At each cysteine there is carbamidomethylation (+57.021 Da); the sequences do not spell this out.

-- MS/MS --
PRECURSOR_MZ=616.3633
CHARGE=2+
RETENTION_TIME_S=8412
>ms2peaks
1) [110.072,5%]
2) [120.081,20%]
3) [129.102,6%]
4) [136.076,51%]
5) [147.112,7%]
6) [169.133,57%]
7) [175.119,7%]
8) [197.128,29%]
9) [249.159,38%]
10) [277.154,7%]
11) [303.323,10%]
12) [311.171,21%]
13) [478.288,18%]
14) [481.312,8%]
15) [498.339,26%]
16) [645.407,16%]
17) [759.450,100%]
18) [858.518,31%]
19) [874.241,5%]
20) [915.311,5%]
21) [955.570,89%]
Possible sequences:
  LYPVNFPLLR (prob. 99%)
Chemical formula: C61H94N14O13; Explained intensity: 93%; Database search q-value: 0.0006; Order taken from the database: L1-Y2, P7-L9
Annotated peaks:
  120.081 Imm-F
  136.076 Imm-Y
  169.133 int(PV-CO)
  175.119 y1
  197.128 int(PV)
  249.159 a2
  277.154 b2
  311.171 int(PVN)
  478.288 y8++
  481.312 y4-NH3
  498.339 y4
  645.407 y5
  759.450 y6
  858.518 y7
  955.570 y8

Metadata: Proteins extracted in Laemmli buffer with DTT, sonication, 95 °C, then urea; SDS-PAGE in-gel tryptic digest; label-free nanoLC-MS/MS on C18 with Q Exactive HF, data-dependent top-20 HCD; X!Tandem search against metagenomes. Sample conditions: organism: microbial mat metagenome (Epsilon- and Gammaproteobacteria); material: filamentous microbial biofilm; setting: shallow-water marine gas vent, about 3 m depth; extract: total protein, Laemmli buffer and urea, in-gel trypsin digest; method: label-free nanoLC-MS/MS, C18, Q Exactive HF, data-dependent acquisition. Digested with trypsin.